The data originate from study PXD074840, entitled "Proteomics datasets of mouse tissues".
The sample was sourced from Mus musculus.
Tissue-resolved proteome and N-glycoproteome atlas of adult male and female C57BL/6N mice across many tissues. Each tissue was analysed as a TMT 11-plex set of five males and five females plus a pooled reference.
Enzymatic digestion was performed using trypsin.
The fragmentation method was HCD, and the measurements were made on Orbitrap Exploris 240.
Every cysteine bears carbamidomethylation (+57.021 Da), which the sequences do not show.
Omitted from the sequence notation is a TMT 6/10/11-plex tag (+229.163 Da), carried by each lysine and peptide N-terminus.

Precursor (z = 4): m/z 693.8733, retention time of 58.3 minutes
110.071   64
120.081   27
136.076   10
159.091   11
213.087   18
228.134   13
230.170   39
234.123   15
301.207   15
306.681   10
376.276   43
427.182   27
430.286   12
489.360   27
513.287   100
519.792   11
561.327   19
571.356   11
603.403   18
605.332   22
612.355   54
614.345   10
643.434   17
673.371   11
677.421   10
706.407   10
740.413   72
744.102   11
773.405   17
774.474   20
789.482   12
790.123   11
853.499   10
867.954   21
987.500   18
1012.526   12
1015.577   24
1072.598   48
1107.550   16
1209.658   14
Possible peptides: {"APDVQLNAPDVDVHGPEWNLK": "99%"}
PTMs: only the fixed ones; Formula: C119[13C]8H196N30[15N]2O37; Calculated mass: 2771.4648 Da; Error: -0.3 ppm; Matched intensity: 70%; Cleavages seen: 13 of 20; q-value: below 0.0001; Protein: AHNAK nucleoprotein (Ahnak, E9Q616); Location: 3181-3201; Observed mass: 2771.464 Da; Stretches of unproven order: P2-D3, N7-A8, P9-V13, P16-E17
Explained peaks: 376.276 [y1], 489.360 [y2], 603.403 [y3], 789.482 [y4], 1015.577 [y6], 1072.598 [y7], 1209.658 [y8], 605.332 [y8^2], 867.954 [y13^2], 301.207 [b1], 513.287 [b3], 612.355 [b4], 740.413 [b5], 853.499 [b6], 213.087 [int(PD)], 228.134 [int(VQ)], 427.182 [int(PDVD)], 110.071 [imm(H)], 159.091 [imm(W)], 230.170 [cleaved tag]